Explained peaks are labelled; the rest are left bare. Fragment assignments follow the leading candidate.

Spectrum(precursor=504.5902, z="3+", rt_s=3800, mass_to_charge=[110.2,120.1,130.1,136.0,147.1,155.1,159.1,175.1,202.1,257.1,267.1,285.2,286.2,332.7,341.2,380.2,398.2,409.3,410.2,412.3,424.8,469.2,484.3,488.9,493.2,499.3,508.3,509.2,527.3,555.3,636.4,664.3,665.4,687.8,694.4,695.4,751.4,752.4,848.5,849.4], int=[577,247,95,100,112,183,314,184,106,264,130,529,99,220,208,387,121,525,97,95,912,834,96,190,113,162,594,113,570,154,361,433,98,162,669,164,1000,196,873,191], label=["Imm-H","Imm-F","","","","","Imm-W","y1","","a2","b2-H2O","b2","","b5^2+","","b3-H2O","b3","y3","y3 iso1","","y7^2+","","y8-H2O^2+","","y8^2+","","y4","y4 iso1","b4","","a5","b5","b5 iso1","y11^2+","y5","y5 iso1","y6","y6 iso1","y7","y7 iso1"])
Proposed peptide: HFLEHPGWVFSR (0.99)
PTMs: none
Formula: C73H98N20O16
Calculated monoisotopic mass: 1510.7470 Da
Intensity explained: 81%
Backbone bonds with an ion: 10 of 11
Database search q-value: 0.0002
Measured neutral mass: 1510.749 Da

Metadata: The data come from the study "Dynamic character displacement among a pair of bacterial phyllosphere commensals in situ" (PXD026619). Organisms in this study: Rhizobium sp. Leaf68 and Sphingomonas sp. Leaf257. Enzyme: trypsin. Acquired on Orbitrap Fusion with HCD. The fragment scans are low resolution (about ±0.5 m/z).